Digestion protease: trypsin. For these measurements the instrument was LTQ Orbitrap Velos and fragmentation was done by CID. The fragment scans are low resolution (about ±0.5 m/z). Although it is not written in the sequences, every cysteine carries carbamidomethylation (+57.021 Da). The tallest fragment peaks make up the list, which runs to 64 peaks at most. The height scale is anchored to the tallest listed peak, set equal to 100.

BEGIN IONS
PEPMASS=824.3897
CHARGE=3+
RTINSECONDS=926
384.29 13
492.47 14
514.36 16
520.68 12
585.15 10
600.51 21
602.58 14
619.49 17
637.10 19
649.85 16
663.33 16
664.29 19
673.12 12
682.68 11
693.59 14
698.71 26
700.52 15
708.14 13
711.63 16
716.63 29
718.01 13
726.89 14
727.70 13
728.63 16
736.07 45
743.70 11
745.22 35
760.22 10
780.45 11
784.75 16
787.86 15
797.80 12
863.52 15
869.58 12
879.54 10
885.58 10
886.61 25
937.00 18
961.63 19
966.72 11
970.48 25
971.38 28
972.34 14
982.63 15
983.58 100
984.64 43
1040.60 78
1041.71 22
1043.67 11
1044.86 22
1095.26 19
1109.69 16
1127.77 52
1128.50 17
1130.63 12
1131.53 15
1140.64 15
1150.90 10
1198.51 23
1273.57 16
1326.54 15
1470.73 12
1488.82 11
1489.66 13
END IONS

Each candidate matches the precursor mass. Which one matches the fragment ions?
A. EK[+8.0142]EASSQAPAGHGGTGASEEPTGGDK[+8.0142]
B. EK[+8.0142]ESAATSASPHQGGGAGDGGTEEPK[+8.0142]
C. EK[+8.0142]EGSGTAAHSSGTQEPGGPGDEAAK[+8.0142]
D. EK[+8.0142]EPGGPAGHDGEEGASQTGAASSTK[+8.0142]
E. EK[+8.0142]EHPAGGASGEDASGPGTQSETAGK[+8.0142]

It's E: EK[+8.0142]EHPAGGASGEDASGPGTQSETAGK[+8.0142].

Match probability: 0.99
Peak annotations: y4 = 384.29 | y6 = 600.51 | y7 = 728.63 | y10 = 983.58 | y10^2 = 492.47 | y11 = 1040.60 | y12 = 1127.77 | y13 = 1198.51 | y22^2 = 970.48 | b6 = 700.52 | b9 = 885.58 | b13 = 1273.57 | b14^2 = 673.12 | b15^2 = 716.63 | b16 = 1488.82 | b16^2 = 745.22 | b22^2 = 1044.86 | y9-NH3 = 869.58 | y12-H2O = 1109.69 | b4-H2O = 514.36 | b12-H2O = 1140.64 | b19-H2O^2 = 863.52 | b16-H2O^2 or y24^3 = 736.07 | y9 or y20^2 = 886.61 | b24^2 or a12 = 1130.63 | y10 M+1 = 984.64 | y11 M+1 = 1041.71